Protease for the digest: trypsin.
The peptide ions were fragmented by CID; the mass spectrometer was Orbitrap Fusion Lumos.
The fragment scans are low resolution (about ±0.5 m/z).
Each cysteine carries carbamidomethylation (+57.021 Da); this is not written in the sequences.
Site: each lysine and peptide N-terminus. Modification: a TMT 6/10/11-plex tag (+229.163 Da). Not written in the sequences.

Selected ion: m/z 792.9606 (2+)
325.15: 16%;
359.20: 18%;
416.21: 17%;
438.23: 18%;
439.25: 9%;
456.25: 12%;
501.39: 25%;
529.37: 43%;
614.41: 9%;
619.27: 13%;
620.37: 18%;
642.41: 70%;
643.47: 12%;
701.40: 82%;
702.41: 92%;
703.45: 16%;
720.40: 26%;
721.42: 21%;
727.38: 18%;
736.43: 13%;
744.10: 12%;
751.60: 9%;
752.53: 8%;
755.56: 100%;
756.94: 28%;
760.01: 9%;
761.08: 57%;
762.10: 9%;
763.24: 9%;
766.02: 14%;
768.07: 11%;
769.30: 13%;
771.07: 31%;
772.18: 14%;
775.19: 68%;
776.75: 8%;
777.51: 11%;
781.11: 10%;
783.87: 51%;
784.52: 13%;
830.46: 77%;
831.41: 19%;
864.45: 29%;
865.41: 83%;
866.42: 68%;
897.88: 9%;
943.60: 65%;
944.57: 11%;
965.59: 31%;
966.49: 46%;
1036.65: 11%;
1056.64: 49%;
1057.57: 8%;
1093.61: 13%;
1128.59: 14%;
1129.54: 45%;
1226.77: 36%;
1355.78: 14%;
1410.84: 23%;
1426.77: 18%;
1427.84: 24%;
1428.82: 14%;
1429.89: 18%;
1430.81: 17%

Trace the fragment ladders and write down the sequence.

A precursor at m/z 792.9606 with charge 2+ means a neutral mass of 1583.907 Da.

y series, read from the C-terminus, beginning at water plus a proton (19.018):
y ion 620.37: +601.35 = an unresolved gap
y ion 830.46: +210.09 = a gap that fits L/I + P (order open)
y ion 943.60: +113.14 = L/I
y ion 1056.64: +113.04 = L/I
y ion 1226.77: +170.13 = a gap that fits A + V, or G + L/I (order open)
From the last y ion up to MH+: 358.14 = E with the terminal +229.16

b ladder, starting at 1.007 for a proton, read from the N-terminus:
b1 359.20: +358.19 = E with the terminal +229.16
b2 416.21: +57.01 = G
b3 529.37: +113.16 = L/I
b4 642.41: +113.04 = L/I
b5 755.56: +113.15 = L/I
b7 965.59: +210.03 = a gap that fits L/I + P (order open)
b8 1036.65: +71.06 = A
b9 1093.61: +56.96 = G
b ion 1410.84: +317.23 = a gap that fits M + W (order open)
Last b ion to MH+ minus water: 156.06 = R

Result: EGLLL[gap 210.03]AG[gap 317.23]R, incomplete where a mass is shown. L = Leu or Ile.

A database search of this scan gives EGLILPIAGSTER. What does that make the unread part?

- PI: calculated 210.137, observed 210.03
- STE: calculated 317.122, observed 317.23
The whole peptide comes to 1583.909 Da, against 1583.907 measured.

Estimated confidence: confident
Fragment assignments: y6+ at 620.37, y8+ at 830.46, y9+ at 943.60, y10+ at 1056.64, y12+ at 1226.77, b1+ at 359.20, b2+ at 416.21, b3+ at 529.37, b4+ at 642.41, b5+ at 755.56, b7+ at 965.59, b8+ at 1036.65, b9+ at 1093.61, b12+ at 1410.84, a3+ at 501.39, a4+ at 614.41, precursor-H2O++ at 783.87, b4+ isotope at 643.47, y8+ isotope at 831.41, y9+ isotope at 944.57, y10+ isotope at 1057.57